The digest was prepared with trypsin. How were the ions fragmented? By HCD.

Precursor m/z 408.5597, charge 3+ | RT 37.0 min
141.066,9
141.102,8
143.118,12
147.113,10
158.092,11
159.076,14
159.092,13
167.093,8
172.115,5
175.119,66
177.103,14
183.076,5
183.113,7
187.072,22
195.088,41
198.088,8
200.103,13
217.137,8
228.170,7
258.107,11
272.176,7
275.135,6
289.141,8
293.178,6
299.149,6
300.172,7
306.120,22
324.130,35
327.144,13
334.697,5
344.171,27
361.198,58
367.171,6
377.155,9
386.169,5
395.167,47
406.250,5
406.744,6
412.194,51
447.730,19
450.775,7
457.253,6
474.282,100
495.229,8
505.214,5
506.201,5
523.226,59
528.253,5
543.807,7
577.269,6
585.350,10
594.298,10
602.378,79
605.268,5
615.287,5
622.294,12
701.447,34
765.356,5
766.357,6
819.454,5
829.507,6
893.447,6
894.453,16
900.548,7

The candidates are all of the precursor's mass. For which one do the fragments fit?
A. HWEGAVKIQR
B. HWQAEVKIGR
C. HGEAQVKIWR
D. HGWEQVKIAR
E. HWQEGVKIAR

It is C, HGEAQVKIWR. Count of matched b and y ions: 3 for A, 3 for B, 15 for C, 3 for D and 3 for E.

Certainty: 99%
Peak identities:
474.28,y3+
602.38,y4+
175.12,y1+
523.23,b5+
361.20,y2+
395.17,b4+
195.09,b2+
324.13,b3+
701.45,y5+
344.17,y2-NH3+
187.07,int GE
306.12,b3-H2O+
159.08,int GE-CO
159.09,immonium W
200.10,int AQ
622.29,b6+
158.09,y1-NH3+
258.11,int GEA
594.30,a6+
585.35,y4-NH3+
377.16,b4-H2O+
495.23,a5+
198.09,b4++
167.09,a2+
272.18,int IW-CO
900.55,y7+
228.17,int VK
543.81,y9++
450.78,y7++
300.17,int IW
829.51,y6+
367.17,a4+
293.18,y4-NH3++
406.74,y6-NH3++
457.25,y3-NH3+
605.27,b6-NH3+
386.17,int GEAQ
506.20,b5-NH3+
505.21,b5-H2O+